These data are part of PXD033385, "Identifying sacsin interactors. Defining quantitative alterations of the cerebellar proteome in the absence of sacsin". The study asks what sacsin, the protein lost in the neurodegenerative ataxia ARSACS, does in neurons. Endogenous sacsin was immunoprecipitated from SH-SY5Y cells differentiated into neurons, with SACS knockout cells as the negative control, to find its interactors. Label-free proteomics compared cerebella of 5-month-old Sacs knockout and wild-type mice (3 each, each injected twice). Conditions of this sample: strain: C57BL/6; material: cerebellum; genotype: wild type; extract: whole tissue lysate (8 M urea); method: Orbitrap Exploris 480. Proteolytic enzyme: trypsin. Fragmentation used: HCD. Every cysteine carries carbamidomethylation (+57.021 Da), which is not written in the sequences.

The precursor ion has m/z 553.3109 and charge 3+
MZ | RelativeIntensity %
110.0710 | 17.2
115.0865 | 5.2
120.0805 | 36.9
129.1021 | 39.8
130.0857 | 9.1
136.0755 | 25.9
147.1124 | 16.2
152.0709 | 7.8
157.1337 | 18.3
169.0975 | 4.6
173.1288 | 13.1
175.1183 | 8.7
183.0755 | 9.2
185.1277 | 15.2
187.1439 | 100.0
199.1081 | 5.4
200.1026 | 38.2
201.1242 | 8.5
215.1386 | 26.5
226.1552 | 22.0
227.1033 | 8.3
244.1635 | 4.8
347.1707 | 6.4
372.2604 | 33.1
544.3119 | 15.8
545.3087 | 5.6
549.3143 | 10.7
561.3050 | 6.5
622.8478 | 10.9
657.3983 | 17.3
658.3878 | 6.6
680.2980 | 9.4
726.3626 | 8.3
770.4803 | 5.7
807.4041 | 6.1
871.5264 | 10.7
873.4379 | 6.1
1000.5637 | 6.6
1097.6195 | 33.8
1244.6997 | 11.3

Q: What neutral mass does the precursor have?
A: That works out to 1656.911 Da: (m/z − 1.00728) × 3.

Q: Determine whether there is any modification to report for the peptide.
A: None to report.

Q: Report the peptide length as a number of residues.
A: The peptide is 15 residues long.

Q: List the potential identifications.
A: TLAQFPETLLGDPKK
Confidence: confident

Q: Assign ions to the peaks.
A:
120.0805 → immonium F
129.1021 → y1-H2O
130.0857 → y1-NH3
147.1124 → y1
157.1337 → int(LA-CO)
185.1277 → int(LA)
187.1439 → a2
199.1081 → int(PE-CO)
200.1026 → int(AQ)
215.1386 → b2
226.1552 → int(PK)
227.1033 → int(PE)
347.1707 → int(AQF)
372.2604 → y3
544.3119 → y5
549.3143 → y10 2+
561.3050 → b5
622.8478 → y11 2+
657.3983 → y6
770.4803 → y7
871.5264 → y8
1000.5637 → y9
1097.6195 → y10
1244.6997 → y11

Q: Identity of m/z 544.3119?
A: m/z: 544.3119 | Ion: y5 | Description: the last 5 residues (GDPKK), charge 1+

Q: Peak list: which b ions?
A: b2 and b5.

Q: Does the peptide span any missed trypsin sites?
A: 1 found, after K14.

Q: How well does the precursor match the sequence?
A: The error is +1.3 ppm, given a calculated m/z of 553.3102.